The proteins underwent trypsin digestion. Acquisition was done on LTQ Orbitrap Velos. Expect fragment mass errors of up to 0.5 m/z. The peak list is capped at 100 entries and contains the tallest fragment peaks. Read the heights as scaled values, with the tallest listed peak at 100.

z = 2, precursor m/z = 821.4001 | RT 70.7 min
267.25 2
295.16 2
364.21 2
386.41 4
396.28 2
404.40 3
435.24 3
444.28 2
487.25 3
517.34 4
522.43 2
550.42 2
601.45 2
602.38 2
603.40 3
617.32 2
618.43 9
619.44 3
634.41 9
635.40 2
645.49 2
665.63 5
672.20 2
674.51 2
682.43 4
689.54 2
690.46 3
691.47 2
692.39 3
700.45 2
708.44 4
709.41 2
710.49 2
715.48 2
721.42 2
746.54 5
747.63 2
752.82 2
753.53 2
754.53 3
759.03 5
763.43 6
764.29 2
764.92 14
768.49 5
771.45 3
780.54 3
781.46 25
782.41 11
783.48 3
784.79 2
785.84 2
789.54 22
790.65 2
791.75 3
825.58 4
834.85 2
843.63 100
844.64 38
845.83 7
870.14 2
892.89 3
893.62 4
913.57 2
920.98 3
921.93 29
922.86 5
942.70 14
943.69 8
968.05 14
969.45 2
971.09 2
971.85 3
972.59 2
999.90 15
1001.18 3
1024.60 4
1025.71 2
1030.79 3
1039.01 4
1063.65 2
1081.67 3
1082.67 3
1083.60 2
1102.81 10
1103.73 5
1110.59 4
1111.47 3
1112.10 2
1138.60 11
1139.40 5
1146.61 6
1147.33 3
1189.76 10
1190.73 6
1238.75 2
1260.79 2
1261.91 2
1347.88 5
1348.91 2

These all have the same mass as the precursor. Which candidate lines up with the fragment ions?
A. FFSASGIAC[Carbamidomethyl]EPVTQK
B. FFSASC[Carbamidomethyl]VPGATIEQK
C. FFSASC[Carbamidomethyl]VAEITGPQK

B = FFSASC[Carbamidomethyl]VPGATIEQK.

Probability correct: 99%
Assignments: 843.63 -> y8; 844.64 -> y8 13C; 781.46 -> b7-H2O; 942.70 -> y9; 782.41 -> b7-H2O 13C; 1189.76 -> y11; 1102.81 -> y10; 618.43 -> y5; 943.69 -> y9 13C; 1190.73 -> y11 13C; 1103.73 -> y10 13C; 1347.88 -> y13; 746.54 -> y7; 386.41 -> y3-H2O; 825.58 -> y8-H2O; 1024.60 -> b10; 682.43 -> b6-H2O; 517.34 -> y4; 404.40 -> y3; 619.44 -> y5 13C; 771.45 -> a7; 700.45 -> b6; 689.54 -> y6; 522.43 -> b5-H2O; 747.63 -> y7 13C; 1238.75 -> b12; 1025.71 -> b10 13C; 1348.91 -> y13 13C